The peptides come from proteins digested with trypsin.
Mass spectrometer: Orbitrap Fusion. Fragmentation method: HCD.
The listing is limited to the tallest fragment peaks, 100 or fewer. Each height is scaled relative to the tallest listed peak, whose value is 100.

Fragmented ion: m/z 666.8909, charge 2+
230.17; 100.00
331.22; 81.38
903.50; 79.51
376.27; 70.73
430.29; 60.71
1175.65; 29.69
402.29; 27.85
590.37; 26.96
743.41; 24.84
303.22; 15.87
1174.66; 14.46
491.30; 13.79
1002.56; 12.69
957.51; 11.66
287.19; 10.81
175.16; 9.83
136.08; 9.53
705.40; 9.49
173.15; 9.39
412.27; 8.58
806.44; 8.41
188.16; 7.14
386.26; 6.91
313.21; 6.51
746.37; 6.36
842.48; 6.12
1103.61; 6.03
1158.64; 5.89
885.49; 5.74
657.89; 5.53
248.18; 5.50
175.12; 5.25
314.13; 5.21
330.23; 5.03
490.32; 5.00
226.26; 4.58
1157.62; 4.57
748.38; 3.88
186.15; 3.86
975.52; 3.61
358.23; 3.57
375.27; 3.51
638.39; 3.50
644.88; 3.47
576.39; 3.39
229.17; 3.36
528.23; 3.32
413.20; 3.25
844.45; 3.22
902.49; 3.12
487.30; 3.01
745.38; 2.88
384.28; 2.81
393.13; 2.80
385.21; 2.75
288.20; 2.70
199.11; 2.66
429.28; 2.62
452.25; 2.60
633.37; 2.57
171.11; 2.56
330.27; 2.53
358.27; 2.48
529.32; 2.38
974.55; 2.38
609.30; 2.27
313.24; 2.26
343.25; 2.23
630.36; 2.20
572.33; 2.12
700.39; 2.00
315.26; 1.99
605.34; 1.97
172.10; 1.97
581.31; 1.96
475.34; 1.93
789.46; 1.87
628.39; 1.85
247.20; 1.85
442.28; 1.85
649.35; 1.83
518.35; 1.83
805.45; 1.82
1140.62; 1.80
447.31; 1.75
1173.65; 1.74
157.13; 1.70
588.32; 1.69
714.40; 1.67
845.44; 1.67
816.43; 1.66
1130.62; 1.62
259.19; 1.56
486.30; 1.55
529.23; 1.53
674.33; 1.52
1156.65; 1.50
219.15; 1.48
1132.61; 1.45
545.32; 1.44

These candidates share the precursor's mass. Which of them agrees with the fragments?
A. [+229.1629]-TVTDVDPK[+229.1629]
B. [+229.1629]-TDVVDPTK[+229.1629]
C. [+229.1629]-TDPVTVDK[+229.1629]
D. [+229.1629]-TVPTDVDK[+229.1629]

Option D.

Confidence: 99%
Assignments:
171.11	internal-PT-CO
199.11	internal-PT
230.17	intact tag
303.22	a_1
314.13	internal-PTD
331.22	b_1
376.27	y_1
402.29	a_2
412.27	b_2-H2O
413.20	internal-VPTD
430.29	b_2
452.25	y_6++
491.30	y_2
528.23	internal-PTDVD
590.37	y_3
628.39	b_4
657.89	precursor-H2O++
705.40	y_4
743.41	b_5
806.44	y_5
842.48	b_6
885.49	y_6-H2O
903.50	y_6
957.51	b_7
1002.56	y_7